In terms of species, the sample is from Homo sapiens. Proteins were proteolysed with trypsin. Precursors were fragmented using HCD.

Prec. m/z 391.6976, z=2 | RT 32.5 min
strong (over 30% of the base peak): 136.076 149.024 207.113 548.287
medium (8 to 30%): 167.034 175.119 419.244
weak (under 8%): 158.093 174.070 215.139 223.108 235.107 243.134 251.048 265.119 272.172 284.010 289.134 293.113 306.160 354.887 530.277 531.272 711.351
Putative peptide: AYEIMR, probability 99%
PTMs: none
Formula: C34H55N9O10S
Calculated monoisotopic mass: 781.3793 Da
Intensity explained: 55%
Source protein: Dolichyl-diphosphooligosaccharide--protein glycosyltransferase subunit STT3A (STT3A, P46977)
Taxon: Homo sapiens
Neutral mass: 781.381 Da
Stretches of unproven order: none
Fragment assignments: Y immonium at 136.076, y1-NH3 at 158.093, y1 at 175.119, a2 at 207.113, internal EI-CO at 215.139, b2 at 235.107, internal EI at 243.134, internal YE-CO at 265.119, y2-NH3 at 289.134, internal YE at 293.113, y2 at 306.160, y3 at 419.244, y4-H2O at 530.277, y4 at 548.287, y5 at 711.351